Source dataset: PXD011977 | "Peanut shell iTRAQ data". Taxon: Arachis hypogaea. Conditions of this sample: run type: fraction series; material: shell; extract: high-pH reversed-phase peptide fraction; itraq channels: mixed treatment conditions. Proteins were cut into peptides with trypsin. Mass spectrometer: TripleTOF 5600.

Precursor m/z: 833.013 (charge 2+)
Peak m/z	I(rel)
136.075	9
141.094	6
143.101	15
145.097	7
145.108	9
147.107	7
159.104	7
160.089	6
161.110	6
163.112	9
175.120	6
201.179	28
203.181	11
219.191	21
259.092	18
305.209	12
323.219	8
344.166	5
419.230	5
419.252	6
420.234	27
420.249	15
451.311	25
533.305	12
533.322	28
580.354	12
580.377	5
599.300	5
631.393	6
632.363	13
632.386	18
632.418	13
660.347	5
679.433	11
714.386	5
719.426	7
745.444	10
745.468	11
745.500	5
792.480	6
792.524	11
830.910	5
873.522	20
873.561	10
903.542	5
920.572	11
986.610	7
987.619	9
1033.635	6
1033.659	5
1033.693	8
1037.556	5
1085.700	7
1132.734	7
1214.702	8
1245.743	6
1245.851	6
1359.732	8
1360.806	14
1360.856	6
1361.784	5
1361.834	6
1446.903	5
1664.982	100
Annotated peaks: {"451.31": "y1 +K(itraq8)", "580.35": "y2 +E", "679.43": "y3 +V", "792.52": "y4 +L", "920.57": "y5 +Q", "1033.66": "y6 +L", "1132.73": "y7 +V", "420.23": "b1 +(itraq8)-D", "533.32": "b2 +L", "632.39": "b3 +V", "745.47": "b4 +L", "873.52": "b5 +Q", "986.61": "b6 +L", "1085.70": "b7 +V", "1214.70": "b8 +E", "903.54": "y5-NH3", "305.21": "cleaved tag", "987.62": "b6 13C"}
Interpretation: (itraq8)-DLVLQLVEK(itraq8) [very high]
Calculated mass: 1664.0334 Da; Explained intensity: 32%; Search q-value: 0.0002; Protein match: Transmembrane protein (Ahy_A03g010258, A0A445DLS6); Position in protein: 357-365; Stretches of unproven order: none